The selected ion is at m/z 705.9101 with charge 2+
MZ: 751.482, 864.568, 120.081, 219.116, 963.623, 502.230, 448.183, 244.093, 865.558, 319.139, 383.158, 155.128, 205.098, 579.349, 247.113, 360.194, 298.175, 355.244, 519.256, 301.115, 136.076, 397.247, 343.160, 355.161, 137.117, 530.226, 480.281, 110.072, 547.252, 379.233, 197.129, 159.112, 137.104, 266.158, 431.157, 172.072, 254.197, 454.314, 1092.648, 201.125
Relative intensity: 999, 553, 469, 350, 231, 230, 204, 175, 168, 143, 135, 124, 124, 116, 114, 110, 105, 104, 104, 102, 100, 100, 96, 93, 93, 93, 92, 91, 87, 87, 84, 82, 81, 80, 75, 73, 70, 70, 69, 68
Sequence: FGNEVIPVTVTVK[+8.0142] (0.99)
Molecular formula: C59[13C]6H107N13[15N]2O19
Calculated monoisotopic mass: 1409.8010 Da
Error: +3.3 ppm
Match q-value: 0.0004
Source protein: Acetyl-CoA acetyltransferase, mitochondrial (ACAT1, P24752)
Location: 231-243
Neutral mass: 1409.806 Da
Labelled peaks:
ion	m/z
y1	155.128
y2	254.197
y3	355.244
y4	454.314
y7	751.482
y8	864.568
y9	963.623
b2	205.098
b3	319.139
b4	448.183
b5	547.252
y1-H2O	137.117
b4-NH3	431.157
b5-NH3	530.226
a5	519.256
internal-GN	172.072
internal-PV	197.129
internal-VT	201.125
internal-NE	244.093
internal-PVT	298.175
internal-GNE	301.115
internal-NEV	343.160
internal-PVTV	397.247
imm. F	120.081

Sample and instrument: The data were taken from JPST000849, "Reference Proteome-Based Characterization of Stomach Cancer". The sample analysed here came from Homo sapiens. Experimental condition: strain: SNU-1; material: cells; health: stomach cancer; fraction: fraction 7. Proteins were cut into peptides with trypsin. Instrument used: Q Exactive. Fragmentation used: HCD.